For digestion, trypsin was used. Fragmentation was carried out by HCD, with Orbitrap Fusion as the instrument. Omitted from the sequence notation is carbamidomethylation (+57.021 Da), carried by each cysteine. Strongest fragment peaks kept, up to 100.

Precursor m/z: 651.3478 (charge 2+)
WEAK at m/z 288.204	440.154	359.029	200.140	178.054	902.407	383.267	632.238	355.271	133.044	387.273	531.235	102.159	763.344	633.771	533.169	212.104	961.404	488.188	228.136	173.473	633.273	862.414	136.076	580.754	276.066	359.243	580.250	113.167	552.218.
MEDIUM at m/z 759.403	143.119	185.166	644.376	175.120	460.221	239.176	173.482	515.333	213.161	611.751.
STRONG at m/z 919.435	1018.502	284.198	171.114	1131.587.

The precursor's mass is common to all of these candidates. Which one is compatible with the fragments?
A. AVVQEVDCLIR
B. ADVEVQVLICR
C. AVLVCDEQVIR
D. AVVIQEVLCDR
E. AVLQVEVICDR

C, namely AVLVCDEQVIR. Number of matched b and y ions: 4 for A, 1 for B, 13 for C, 6 for D and 5 for E.

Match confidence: very high
Identified fragments:
919.435,y7
1018.502,y8
284.198,b3
171.114,b2
1131.587,y9
759.403,y6
143.119,a2
185.166,internal-VL-CO
644.376,y5
175.120,y1
460.221,y7++
515.333,y4
213.161,internal-VL
288.204,y2
200.140,internal-QV-CO
902.407,y7-NH3
383.267,b4
355.271,a4
133.044,C(cam) immonium
387.273,y3
533.169,internal-CDEQ
228.136,internal-QV
276.066,internal-CD